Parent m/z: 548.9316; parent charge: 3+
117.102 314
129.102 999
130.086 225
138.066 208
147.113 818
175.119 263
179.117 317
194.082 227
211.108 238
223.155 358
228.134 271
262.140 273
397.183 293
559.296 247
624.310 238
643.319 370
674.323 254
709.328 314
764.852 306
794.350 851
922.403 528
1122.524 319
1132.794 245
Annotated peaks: 147.11 -> y1 | 262.14 -> y2 | 794.35 -> y7 | 922.40 -> y8 | 1122.52 -> y10 | 709.33 -> y13(2+) | 228.13 -> b2 | 624.31 -> b6 | 129.10 -> y1-H2O | 130.09 -> y1-NH3 | 764.85 -> y14-NH3(2+) | 211.11 -> b2-NH3 | 397.18 -> GTHT internal
Proposed peptide: VQGTHTVQSSTQEDK (0.99)
Modifications: none
Chemical formula: C66H109N21O28
Monoisotopic mass: 1643.7751 Da
Precursor mass error: -1.3 ppm
Bonds covered: 7 of 14
Protein: PHO85 cyclin-6 (PCL6, P40038)
Stretches of unproven order: V1-Q2, G3-H5, S9-E13

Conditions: Organism of origin: Saccharomyces cerevisiae. Sample details: material: whole cell lysate, affinity pulldown eluate; medium: YPD; time: mid-exponential phase. For digestion, trypsin was used. The instrument in this experiment was Q Exactive.